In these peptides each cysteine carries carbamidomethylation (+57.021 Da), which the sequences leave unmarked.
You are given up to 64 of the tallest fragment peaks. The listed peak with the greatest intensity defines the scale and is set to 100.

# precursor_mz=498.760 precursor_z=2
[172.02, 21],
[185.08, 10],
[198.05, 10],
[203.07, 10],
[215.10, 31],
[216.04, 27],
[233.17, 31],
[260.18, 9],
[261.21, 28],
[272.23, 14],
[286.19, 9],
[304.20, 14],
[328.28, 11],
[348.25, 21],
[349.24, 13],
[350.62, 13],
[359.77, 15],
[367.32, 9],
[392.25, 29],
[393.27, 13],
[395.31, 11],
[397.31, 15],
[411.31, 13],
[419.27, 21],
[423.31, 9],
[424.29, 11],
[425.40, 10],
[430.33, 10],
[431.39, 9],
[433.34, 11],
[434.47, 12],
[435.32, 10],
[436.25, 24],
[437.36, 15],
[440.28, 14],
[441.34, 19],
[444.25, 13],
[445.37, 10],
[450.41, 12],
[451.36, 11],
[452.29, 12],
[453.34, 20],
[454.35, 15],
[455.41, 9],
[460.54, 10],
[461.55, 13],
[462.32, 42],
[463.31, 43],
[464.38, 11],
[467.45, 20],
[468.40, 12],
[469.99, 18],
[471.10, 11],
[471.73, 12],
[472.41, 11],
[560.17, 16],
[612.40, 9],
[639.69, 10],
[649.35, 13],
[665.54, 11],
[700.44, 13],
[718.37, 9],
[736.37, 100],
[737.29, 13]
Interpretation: IFSTEFPR (90%)
Modifications: none; Formula: C47H69N11O13; Matched intensity: 24%; Bonds covered: 4 of 7; Precursor neutral mass: 995.505 Da; Residues the ladder does not order: I1-F2, T4-E5, P7-R8
Fragment annotation:
- a_2, 233.17
- b_2, 261.21
- y_2, 272.23
- b_3, 348.25
- y_3, 419.27
- y_5, 649.35
- y_6-18, 718.37
- y_6, 736.37
- y_6 iso1, 737.29

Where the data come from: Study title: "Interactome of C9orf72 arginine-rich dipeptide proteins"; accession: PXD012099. Source organism: Drosophila melanogaster. The protease used was trypsin. The mass spectrometer used was LTQ Orbitrap Velos, with CID as the fragmentation method. Expect fragment mass errors of up to 0.5 m/z.